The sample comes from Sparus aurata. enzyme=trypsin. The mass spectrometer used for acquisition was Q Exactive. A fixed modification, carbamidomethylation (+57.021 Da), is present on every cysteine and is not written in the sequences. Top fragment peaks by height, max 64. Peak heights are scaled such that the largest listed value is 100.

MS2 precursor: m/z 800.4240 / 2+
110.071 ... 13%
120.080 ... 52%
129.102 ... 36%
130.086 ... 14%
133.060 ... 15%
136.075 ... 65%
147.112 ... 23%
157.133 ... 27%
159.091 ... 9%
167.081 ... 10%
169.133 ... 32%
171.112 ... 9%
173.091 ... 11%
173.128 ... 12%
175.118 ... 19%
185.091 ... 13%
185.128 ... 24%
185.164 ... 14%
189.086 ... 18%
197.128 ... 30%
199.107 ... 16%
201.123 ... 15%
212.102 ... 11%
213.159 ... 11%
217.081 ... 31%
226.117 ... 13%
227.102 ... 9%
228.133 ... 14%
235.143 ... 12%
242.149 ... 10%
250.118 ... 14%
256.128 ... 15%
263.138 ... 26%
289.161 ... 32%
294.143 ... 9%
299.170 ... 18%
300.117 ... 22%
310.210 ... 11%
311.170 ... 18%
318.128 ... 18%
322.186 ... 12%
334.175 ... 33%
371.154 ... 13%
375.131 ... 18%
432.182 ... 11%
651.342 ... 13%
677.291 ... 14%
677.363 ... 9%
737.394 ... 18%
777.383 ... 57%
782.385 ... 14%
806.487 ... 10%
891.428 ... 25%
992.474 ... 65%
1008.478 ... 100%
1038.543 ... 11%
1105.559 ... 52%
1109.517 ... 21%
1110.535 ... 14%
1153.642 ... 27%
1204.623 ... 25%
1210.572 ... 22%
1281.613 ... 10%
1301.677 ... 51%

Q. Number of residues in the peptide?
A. It contains 14 residues.

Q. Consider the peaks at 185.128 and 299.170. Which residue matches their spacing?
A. Observed 114.042, residue mass 114.043, matched to asparagine (N).

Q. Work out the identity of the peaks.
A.
imm(Y)	136.075
a2	157.133
y1	175.118
b2	185.128
y2	289.161
b3	299.170
int(PVI)	310.210
int(NPV)	311.170
y11(2+)	651.342
y6	777.383
y7	891.428
y8	992.474
y9	1105.559
y10	1204.623
y11	1301.677

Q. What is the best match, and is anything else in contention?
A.
1) ALNPVITNPIYDNR: strong

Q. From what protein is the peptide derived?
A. REL proto-onco, NF-kB subunit (REL, A0A671VLY6), residues 177 to 190.

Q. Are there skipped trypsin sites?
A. It has none.